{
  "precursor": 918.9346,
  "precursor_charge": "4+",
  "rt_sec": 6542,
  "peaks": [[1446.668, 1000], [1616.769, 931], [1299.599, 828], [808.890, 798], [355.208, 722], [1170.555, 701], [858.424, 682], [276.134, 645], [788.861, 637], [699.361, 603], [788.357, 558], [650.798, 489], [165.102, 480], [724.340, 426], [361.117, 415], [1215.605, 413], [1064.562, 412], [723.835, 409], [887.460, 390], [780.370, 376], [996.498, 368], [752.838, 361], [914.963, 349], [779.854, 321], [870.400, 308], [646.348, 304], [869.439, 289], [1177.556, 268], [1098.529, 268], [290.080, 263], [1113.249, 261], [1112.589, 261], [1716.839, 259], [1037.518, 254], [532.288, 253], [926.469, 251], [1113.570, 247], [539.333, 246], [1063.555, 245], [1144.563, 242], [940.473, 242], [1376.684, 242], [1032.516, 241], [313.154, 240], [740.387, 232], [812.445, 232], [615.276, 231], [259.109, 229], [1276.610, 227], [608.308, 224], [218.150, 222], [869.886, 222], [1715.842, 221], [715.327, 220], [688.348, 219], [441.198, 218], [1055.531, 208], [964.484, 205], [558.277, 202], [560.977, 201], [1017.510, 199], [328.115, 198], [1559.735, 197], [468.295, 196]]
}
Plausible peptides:
1) [+42.0106]-FQSSAVMALQEAC[+57.0215]ESYLVGLFEDTNLC[+57.0215]VIHAK 60%
2) none of these 40%
Precursor neutral mass: 3671.709 Da
Labelled peaks: 355.208 = y3; 996.498 = y17(2+); 1037.518 = y27(3+); 218.150 = y2; 468.295 = y4

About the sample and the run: The sample was taken from Homo sapiens. Conditions of this sample: strain: NB4; material: cells; medium: RPMI-1640; method: label-free nanoLC-MS/MS, Q Exactive, Top10 HCD. The protease here was trypsin. Which fragmentation method? HCD.